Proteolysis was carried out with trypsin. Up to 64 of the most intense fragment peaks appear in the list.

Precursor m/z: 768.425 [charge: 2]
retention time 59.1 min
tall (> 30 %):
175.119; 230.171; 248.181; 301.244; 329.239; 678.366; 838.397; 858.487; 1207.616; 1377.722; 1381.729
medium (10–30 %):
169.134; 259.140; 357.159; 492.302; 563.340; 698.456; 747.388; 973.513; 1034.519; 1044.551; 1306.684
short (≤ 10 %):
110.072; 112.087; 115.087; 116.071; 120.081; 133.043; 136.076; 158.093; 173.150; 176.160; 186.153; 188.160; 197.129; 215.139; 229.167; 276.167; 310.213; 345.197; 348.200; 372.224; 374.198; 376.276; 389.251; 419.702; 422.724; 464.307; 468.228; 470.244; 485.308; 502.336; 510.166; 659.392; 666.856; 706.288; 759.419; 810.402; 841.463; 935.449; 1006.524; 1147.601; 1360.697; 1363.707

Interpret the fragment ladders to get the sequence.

Precursor m/z = 768.425, charge = 2+, neutral mass = 1534.835 Da.

Take water plus a proton (19.018) as the start and read the y series from the C-terminus:
y1 175.119: +156.101 = R
y2 276.167: +101.048 = T
y3 389.251: +113.084 = L/I
y4 502.336: +113.085 = L/I
y6 698.456: +196.120 = perhaps P + V (order unknown)
y7 858.487: +160.031 = C(+57.02)
y8 973.513: +115.026 = D
y9 1044.551: +71.038 = A
y10 1207.616: +163.065 = Y
Going from the last y ion to the whole peptide (MH+): 328.23 = V with the terminal +229.16

Reading from the N-terminal end, the b series starts at a proton (1.007):
b1 329.239: +328.232 = V with the terminal +229.16
b2 492.302: +163.063 = Y
b3 563.340: +71.038 = A
b4 678.366: +115.026 = D
b5 838.397: +160.031 = C(+57.02)
b6 935.449: +97.052 = P
b7 1034.519: +99.070 = V
b8 1147.601: +113.082 = L/I
Final b -> MH+ less water: 370.23 = an unassigned stretch

matched_peptide = (+229.16)-VYADC(+57.02)PVLLTR; calculated_mass = 1534.838 Da. The ladders do not distinguish L from I.

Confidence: near certain, 99%
Peak assignments: imm. R-NH3 = 112.09 | imm. C(cam) = 133.04 | imm. Y = 136.08 | y1-NH3 = 158.09 | internal PV-CO = 169.13 | y1 = 175.12 | internal PV = 197.13 | internal LT = 215.14 | tag ion = 230.17 | y2-NH3 = 259.14 | y2 = 276.17 | a1 = 301.24 | internal PVL = 310.21 | b1 = 329.24 | internal C(+57.02)PV = 357.16 | y3-NH3 = 372.22 | y3 = 389.25 | a2 = 464.31 | internal C(+57.02)PVL = 470.24 | y4-NH3 = 485.31 | b2 = 492.30 | y4 = 502.34 | internal YADC(+57.02) = 510.17 | b3 = 563.34 | b4 = 678.37 | y6 = 698.46 | precursor-H2O^2 = 759.42 | a5 = 810.40 | b5 = 838.40 | y7-NH3 = 841.46 | y7 = 858.49 | b6 = 935.45 | y8 = 973.51 | a7 = 1006.52 | b7 = 1034.52 | y9 = 1044.55 | b8 = 1147.60 | y10 = 1207.62